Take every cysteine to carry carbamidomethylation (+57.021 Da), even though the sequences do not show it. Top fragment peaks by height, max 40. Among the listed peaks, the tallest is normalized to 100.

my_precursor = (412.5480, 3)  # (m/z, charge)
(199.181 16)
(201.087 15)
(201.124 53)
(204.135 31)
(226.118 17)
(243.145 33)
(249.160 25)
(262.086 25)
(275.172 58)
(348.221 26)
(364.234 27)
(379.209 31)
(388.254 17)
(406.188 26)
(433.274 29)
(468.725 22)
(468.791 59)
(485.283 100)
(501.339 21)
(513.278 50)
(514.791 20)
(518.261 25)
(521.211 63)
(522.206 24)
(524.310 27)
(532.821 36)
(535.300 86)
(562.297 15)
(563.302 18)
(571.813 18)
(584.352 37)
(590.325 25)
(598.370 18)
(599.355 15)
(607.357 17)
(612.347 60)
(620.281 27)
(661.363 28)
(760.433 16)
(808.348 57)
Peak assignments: b2+ (201.124), y2-H2O+ (243.145), y7++ (468.725), y8++ (518.261), b5-H2O+ (612.347), y6+ (808.348)
Ranked matches:
- SLVKW[Oxidation]ESENK (prob. 0.35)
- something else (prob. 0.65)
Observed mass: 1234.622 Da

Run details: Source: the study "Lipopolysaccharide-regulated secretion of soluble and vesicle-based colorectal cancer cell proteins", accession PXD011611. The sample was sourced from Homo sapiens. Conditions of this sample: health: colorectal cancer. The peptides come from proteins digested with trypsin. The spectra come from Q Exactive, and fragmentation was by HCD.